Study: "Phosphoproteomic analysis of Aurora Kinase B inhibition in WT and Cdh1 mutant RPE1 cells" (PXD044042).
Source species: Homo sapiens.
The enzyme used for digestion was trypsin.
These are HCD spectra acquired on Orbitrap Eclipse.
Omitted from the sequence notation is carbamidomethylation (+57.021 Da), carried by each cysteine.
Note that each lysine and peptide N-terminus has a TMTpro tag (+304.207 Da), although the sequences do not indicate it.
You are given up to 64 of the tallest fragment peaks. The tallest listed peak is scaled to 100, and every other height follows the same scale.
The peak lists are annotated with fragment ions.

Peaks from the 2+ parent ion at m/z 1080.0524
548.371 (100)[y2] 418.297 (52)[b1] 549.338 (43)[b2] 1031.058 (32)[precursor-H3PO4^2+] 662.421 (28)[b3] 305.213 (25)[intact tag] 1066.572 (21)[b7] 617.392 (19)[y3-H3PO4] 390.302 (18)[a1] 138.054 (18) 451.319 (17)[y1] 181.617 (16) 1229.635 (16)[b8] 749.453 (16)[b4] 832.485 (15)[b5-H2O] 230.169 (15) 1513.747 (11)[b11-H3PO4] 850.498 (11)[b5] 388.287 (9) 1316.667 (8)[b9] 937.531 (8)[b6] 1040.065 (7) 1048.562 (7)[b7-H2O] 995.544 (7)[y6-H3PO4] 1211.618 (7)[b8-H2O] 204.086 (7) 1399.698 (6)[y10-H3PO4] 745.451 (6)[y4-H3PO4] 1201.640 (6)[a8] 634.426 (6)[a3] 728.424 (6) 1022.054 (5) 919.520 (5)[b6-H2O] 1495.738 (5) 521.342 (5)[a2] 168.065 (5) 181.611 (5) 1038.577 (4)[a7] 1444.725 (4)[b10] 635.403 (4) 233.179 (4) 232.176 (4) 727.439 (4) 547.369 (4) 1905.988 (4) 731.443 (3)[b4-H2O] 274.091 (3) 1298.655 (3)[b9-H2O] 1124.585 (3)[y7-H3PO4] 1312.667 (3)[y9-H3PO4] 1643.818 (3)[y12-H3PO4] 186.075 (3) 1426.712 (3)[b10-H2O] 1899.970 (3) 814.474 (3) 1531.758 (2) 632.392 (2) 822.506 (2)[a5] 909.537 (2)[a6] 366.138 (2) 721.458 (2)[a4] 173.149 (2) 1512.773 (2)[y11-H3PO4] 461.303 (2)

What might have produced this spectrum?
LMLSTSEYSQS[Phospho]PK
Est. probability: 99%

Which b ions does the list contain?
b1, b2, b3, b4, b5, b6, b7, b8, b9 and b10.

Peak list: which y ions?
y1 and y2.